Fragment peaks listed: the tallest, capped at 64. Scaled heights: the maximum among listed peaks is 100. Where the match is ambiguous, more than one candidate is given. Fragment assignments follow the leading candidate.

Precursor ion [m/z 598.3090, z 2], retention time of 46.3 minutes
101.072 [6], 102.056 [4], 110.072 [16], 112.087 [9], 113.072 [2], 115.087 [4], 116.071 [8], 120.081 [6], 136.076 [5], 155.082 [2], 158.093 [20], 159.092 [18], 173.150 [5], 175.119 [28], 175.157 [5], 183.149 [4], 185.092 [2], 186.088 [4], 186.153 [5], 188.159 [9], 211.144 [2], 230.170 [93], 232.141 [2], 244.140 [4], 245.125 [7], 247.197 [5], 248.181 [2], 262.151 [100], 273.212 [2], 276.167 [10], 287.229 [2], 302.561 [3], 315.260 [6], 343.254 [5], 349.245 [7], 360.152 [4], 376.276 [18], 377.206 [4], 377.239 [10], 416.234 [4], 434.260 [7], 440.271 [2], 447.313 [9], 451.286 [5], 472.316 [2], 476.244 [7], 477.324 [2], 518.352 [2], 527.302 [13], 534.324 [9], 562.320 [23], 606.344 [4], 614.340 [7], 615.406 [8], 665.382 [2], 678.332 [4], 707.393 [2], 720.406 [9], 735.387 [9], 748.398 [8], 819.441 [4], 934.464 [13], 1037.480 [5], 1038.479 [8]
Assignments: 175.12 y1 +R; 262.15 y2 +S; 377.24 b1 +(+229.16)-F; 434.26 b2 +G; 562.32 b3 +Q; 748.40 b4 +W; 819.44 b5 +A; 934.46 b6 +D; 158.09 y1-NH3; 244.14 y2-H2O; 245.13 y2-NH3; 360.15 y3-NH3; 349.25 a1; 534.32 a3; 720.41 a4; 186.09 internal GQ; 101.07 Imm-Q; 112.09 Imm-R-NH3; 120.08 Imm-F; 159.09 Imm-W; 230.17 tag ion
Best candidate: (+229.16)-FGQWADSR - confident, 99%
Mods: a TMT 6/10/11-plex tag on the N-terminus
Matched intensity: 63%

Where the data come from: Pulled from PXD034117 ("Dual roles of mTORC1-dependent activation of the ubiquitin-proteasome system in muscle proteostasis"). This sample is of Mus musculus origin. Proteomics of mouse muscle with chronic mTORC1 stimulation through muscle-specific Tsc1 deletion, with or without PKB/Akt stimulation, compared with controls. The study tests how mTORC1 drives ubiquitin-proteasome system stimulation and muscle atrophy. Sample conditions: material: skeletal muscle. Proteins were proteolysed with trypsin. Mass spectrometer used: Q Exactive HF.